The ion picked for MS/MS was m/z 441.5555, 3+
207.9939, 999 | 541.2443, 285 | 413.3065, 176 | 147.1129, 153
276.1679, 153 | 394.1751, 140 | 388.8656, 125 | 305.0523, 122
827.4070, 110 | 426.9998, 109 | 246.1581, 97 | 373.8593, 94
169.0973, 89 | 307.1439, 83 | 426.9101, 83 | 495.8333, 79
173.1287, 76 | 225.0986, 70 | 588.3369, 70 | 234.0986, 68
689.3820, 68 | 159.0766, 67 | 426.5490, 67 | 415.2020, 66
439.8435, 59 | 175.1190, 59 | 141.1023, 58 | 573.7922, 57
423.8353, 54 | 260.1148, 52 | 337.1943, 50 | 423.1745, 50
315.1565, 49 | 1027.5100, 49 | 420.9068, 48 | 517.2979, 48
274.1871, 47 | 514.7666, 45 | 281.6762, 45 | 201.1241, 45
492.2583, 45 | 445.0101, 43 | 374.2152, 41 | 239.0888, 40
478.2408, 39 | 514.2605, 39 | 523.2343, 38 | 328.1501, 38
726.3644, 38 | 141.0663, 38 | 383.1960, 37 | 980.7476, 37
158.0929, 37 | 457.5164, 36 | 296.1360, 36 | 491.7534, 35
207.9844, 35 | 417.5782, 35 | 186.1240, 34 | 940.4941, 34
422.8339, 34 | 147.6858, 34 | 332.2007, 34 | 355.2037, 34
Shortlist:
  GTHSLTK[Carbamidomethyl]FSC[Carbamidomethyl]K, probability 90%
Backbone bonds with an ion: 9 of 10
Source protein: Cystatin-C (Cst3, P21460)
Residues: 128-138
Residues the ladder does not order: G1-T2
Explained peaks:
| m/z | ion |
|---|---|
| 147.11 | y1+ |
| 307.14 | y2+ |
| 394.18 | y3+ |
| 541.24 | y4+ |
| 726.36 | y5+ |
| 827.41 | y6+ |
| 940.49 | y7+ |
| 514.26 | y8++ |
| 388.87 | y9+++ |
| 159.08 | b2+ |
| 296.14 | b3+ |
| 523.23 | y4-H2O+ |
| 573.79 | y9-H2O++ |
| 141.07 | b2-H2O+ |
| 478.24 | b5-H2O+ |
| 383.20 | b7-NH3++ |
| 514.77 | y8++ isotope |

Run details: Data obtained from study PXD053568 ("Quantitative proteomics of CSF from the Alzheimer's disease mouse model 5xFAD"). The sample was obtained from Mus musculus. The study tests how amyloid pathology in the 5xFAD Alzheimer's disease mouse model changes the cerebrospinal fluid proteome, using an improved CSF collection method. CSF from 7-month-old 5xFAD mice and wild-type littermates (n = 5 each) was analysed by label-free LC-MS/MS with both data-dependent and data-independent acquisition. Recorded for this sample: material: cerebrospinal fluid. Peptides were produced with trypsin as the protease. These are HCD spectra acquired on Q Exactive HF.